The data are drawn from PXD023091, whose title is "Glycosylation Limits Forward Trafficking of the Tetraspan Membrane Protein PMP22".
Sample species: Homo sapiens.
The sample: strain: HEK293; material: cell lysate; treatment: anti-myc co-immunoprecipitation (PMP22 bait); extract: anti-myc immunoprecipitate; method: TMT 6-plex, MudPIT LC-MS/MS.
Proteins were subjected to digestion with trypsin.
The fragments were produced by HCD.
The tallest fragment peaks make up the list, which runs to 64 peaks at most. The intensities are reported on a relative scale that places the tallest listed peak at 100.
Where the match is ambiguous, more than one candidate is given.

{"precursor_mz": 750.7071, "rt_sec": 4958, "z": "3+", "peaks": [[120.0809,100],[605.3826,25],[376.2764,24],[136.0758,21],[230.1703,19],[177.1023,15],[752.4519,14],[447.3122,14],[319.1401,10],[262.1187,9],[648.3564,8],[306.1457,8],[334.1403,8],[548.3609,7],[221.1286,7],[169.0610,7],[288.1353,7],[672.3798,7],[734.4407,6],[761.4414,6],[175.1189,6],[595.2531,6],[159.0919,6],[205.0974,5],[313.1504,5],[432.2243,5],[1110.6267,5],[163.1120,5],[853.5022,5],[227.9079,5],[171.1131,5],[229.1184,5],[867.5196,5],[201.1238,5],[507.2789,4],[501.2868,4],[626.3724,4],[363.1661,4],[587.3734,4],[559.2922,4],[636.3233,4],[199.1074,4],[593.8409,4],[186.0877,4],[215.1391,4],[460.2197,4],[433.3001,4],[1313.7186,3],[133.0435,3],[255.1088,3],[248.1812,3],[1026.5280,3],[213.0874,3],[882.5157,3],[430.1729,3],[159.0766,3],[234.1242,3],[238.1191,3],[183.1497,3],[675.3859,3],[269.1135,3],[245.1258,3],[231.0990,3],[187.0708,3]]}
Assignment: [Acetyl]-SGFNFGGTGAPTGGFTFGTAK[TMT6plex]
Probability correct: 90%
Modified residues: acetylation on the N-terminus and a TMT 6/10/11-plex tag on K21
Calculated mass: 2249.0956 Da
Explained intensity: 64%
Backbone bonds with an ion: 9 of 20
Species: Homo sapiens
Measured neutral mass: 2249.099 Da
Order taken from the database: S1-G2, N4-F5, G6-F15
Labelled peaks:
- imm. F, 120.0809
- y4, 605.3826
- y1, 376.2764
- cleaved tag, 230.1703
- GF-CO internal, 177.1023
- y5, 752.4519
- y2, 447.3122
- GFN internal, 319.1401
- FN internal, 262.1187
- a3, 306.1457
- b3, 334.1403
- y3, 548.3609
- b2-H2O, 169.0610
- y5-H2O, 734.4407
- b5, 595.2531
- GF internal, 205.0974
- PTGG internal, 313.1504
- y6, 853.5022
- PT-CO internal, 171.1131
- FGGT internal, 363.1661
- y4-H2O, 587.3734
- PT internal, 199.1074
- PTGGF internal, 460.2197
- b4-H2O, 430.1729
- a2, 159.0766
- FN-CO internal, 234.1242
- b2, 187.0708